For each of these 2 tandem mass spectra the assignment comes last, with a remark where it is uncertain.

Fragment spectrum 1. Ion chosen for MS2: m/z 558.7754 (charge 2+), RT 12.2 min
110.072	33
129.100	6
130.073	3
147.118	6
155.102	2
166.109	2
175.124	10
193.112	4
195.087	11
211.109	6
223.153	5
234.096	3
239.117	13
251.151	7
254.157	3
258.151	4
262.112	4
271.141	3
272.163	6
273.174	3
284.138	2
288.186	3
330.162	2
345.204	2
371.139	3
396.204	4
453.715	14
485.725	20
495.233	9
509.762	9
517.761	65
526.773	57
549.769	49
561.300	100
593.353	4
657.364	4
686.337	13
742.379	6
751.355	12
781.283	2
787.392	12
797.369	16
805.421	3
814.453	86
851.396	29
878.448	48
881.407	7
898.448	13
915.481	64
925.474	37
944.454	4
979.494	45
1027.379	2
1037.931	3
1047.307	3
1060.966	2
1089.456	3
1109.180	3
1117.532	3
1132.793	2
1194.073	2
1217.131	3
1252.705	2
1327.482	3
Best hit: no confident match

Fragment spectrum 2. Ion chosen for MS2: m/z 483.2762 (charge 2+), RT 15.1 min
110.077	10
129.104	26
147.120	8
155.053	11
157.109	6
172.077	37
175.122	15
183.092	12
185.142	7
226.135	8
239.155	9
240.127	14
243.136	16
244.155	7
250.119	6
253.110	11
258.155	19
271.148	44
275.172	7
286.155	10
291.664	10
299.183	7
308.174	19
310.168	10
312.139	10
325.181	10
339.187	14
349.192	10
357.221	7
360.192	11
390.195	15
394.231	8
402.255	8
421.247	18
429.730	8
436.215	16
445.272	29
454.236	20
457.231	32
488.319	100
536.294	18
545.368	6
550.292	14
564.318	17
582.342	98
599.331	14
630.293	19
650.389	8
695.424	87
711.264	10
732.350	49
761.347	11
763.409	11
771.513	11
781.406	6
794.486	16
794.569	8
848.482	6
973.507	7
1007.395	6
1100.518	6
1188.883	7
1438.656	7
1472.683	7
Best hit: GNVIHGLQK (strong)
Molecular formula: C42H72N14O12
Theoretical neutral mass: 964.5454 Da
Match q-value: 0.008
Fragment annotation:
110.077	10	?
129.104	26	y1-H2O
147.120	8	?
155.053	11	?
157.109	6	?
172.077	37	b2
175.122	15	?
183.092	12	?
185.142	7	?
226.135	8	?
239.155	9	?
240.127	14	?
243.136	16	a3
244.155	7	?
250.119	6	?
253.110	11	?
258.155	19	y2-NH3
271.148	44	b3
275.172	7	y2
286.155	10	?
291.664	10	y5^2+
299.183	7	?
308.174	19	IHG internal
310.168	10	?
312.139	10	?
325.181	10	?
339.187	14	?
349.192	10	?
357.221	7	?
360.192	11	?
390.195	15	?
394.231	8	?
402.255	8	?
421.247	18	?
429.730	8	?
436.215	16	?
445.272	29	y4
454.236	20	?
457.231	32	?
488.319	100	?
536.294	18	?
545.368	6	?
550.292	14	?
564.318	17	?
582.342	98	y5
599.331	14	?
630.293	19	?
650.389	8	?
695.424	87	y6
711.264	10	?
732.350	49	?
761.347	11	?
763.409	11	?
771.513	11	?
781.406	6	?
794.486	16	y7
794.569	8	?
848.482	6	?
973.507	7	?
1007.395	6	?
1100.518	6	?
1188.883	7	?
1438.656	7	?
1472.683	7	?

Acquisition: The study profiles proteins of Acanthamoeba castellanii trophozoites to find candidates for immunodiagnosis and host infection. Soluble and surface-enriched protein fractions were separated by SDS-PAGE, and excised gel bands were analysed by LC-MS/MS. The protease used was trypsin.